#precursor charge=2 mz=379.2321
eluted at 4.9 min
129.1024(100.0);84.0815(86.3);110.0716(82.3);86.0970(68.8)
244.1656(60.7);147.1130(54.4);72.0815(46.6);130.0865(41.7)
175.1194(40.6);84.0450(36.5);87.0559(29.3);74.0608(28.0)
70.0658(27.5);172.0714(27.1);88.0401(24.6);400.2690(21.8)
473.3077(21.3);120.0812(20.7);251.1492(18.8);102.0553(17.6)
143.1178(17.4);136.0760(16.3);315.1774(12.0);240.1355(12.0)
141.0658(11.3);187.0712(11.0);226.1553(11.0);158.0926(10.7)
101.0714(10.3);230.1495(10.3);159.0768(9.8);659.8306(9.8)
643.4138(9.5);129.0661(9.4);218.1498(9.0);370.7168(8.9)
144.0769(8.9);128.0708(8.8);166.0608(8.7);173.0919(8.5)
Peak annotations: 129.1024 [y1-H2O]; 84.0815 [imm K-NH3]; 86.0970 [imm L/I]; 244.1656 [y2]; 147.1130 [y1]; 130.0865 [y1-NH3]; 87.0559 [a1]; 74.0608 [imm T]; 70.0658 [imm P]; 172.0714 [b2]; 473.3077 [y4]; 226.1553 [y2-H2O]; 643.4138 [y6]; 370.7168 [prec-NH3^2]; 144.0769 [a2]
Rank 1: NGITKPK (prob. 99%)
Mods: none
Explained intensity: 55%
Backbone bonds with an ion: 5 of 6
Protein match: 60S ribosomal protein L29 (rpl-29, O45226)
Residues: 19-25
Organism: Caenorhabditis elegans
Neutral mass: 756.450 Da

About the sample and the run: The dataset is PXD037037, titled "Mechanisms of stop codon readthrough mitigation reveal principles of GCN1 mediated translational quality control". The study covers Caenorhabditis elegans and Homo sapiens. The proteins underwent trypsin digestion. Mass spectrometer: Q Exactive HF. Fragmentation method: HCD.